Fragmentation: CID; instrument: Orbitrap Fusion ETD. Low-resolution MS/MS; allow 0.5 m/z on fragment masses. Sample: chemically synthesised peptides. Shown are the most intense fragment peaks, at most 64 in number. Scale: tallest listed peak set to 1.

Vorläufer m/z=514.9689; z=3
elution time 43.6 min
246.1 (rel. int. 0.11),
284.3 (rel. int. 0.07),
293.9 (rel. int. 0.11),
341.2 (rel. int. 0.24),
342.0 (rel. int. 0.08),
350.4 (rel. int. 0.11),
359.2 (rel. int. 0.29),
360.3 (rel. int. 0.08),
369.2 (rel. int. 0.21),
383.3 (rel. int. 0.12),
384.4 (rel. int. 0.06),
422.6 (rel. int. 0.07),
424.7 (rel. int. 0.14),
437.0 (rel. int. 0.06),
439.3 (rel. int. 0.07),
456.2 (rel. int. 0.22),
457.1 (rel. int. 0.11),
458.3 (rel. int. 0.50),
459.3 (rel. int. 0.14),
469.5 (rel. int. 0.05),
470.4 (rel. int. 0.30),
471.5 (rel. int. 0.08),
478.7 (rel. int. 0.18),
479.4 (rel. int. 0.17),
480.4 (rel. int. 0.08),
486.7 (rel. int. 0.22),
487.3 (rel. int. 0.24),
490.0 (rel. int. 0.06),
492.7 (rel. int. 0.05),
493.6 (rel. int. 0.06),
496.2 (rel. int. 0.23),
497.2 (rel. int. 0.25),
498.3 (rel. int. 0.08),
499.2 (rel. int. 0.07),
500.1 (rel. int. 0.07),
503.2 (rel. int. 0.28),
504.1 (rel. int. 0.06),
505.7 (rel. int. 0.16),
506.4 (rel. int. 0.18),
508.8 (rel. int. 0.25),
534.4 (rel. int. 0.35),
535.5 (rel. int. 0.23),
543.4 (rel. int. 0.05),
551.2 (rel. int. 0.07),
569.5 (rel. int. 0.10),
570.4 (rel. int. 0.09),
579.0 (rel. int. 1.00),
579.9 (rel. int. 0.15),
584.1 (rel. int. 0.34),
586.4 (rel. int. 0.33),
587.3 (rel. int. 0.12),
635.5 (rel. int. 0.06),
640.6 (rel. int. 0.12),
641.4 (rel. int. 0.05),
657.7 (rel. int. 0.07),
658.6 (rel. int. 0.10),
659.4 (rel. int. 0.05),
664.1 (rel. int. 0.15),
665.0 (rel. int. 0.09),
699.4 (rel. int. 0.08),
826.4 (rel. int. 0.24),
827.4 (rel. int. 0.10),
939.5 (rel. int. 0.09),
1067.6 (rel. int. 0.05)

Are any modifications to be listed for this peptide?
None.

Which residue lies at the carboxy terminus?
That is arginine (R).

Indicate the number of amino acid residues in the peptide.
Its length is 14 residues.

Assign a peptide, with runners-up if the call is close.
ESGISLKEIQVLAR, probability 99%

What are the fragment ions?
y10^2+ at 579.0, y4 at 458.3, b10-H2O^2+ at 534.4, b11-H2O^2+ at 584.1, y5 at 586.4, y3 at 359.2, y3-H2O at 341.2, b5-H2O at 456.2, b4-H2O at 369.2, y8^2+ at 478.7, y12^2+ at 664.1, y4 isotope at 459.3, b12-H2O^2+ at 640.6, y6^2+ at 350.4, y5^2+ at 293.9, y2 at 246.1, b9-H2O or y8-NH3 at 939.5, y3 isotope at 360.3, y6 at 699.4, y11^2+ at 635.5, b10-H2O at 1067.6, b10^2+ at 543.4

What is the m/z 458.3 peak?
m/z 458.3 is identified as y4, representing the last 4 residues (VLAR), charge 1+.

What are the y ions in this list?
y2, y3, y4, y5, y6, y8, y10, y11 and y12.

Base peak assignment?
The identity of the m/z 579.0 peak is y10^2+: the last 10 residues (SLKEIQVLAR), charge 2+.